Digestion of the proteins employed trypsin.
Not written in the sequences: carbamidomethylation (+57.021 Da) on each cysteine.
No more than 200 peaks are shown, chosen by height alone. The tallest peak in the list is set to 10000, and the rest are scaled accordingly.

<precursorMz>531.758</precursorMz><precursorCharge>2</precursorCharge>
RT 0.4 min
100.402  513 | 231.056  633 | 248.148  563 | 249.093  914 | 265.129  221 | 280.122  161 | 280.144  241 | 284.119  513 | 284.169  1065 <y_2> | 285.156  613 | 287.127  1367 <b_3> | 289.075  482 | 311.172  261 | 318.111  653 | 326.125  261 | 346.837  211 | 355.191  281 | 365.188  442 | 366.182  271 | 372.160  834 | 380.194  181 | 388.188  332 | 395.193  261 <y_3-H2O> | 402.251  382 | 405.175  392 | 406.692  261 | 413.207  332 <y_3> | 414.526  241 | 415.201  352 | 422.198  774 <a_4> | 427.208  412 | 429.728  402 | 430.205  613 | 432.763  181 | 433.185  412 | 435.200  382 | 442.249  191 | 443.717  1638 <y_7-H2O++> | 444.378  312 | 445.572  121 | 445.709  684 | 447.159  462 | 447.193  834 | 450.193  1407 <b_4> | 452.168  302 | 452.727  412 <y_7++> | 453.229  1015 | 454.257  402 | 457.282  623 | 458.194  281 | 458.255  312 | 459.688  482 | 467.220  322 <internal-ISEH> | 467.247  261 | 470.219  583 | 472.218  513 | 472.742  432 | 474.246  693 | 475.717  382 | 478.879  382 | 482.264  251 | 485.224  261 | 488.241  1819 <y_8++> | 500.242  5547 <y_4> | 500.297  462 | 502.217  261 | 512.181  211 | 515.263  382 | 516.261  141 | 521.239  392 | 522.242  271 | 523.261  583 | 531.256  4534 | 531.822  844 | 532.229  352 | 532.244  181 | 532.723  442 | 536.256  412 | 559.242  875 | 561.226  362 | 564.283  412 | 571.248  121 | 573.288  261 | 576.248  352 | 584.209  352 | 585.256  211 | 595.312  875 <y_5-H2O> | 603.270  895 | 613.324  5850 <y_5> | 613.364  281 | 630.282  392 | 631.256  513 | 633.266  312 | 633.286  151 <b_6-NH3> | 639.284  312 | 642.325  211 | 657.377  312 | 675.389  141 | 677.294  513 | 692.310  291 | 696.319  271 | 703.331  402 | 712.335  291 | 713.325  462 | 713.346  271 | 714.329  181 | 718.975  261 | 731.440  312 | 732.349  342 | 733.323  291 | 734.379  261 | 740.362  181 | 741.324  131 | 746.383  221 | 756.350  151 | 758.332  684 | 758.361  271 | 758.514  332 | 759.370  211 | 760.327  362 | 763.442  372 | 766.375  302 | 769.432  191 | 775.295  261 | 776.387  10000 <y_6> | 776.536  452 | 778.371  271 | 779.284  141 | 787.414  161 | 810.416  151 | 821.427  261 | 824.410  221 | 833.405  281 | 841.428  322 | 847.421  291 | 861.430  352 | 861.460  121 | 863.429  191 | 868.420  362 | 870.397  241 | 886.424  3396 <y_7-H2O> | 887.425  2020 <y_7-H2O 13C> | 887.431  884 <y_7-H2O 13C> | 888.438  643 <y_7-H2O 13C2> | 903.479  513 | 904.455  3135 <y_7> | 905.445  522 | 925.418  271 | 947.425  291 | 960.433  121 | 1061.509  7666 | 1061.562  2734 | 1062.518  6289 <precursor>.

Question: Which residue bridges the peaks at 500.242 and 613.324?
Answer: The gap comes to 113.082. The residue that fits is leucine or isoleucine (L/I), residue mass 113.084.

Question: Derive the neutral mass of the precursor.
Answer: 1061.501 Da. Working: subtract the proton mass 1.00728 from the m/z, then multiply by 2.

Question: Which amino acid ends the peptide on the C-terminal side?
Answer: Lysine (K)

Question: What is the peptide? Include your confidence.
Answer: SAQYISEHK, 99%

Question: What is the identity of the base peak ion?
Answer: At m/z 776.387 the ion is y_6, which denotes the last 6 residues (YISEHK), charge 1+.

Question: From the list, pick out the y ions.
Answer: y2, y3, y4, y5, y6, y7 and y8.

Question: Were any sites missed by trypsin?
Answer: Missed sites: 0.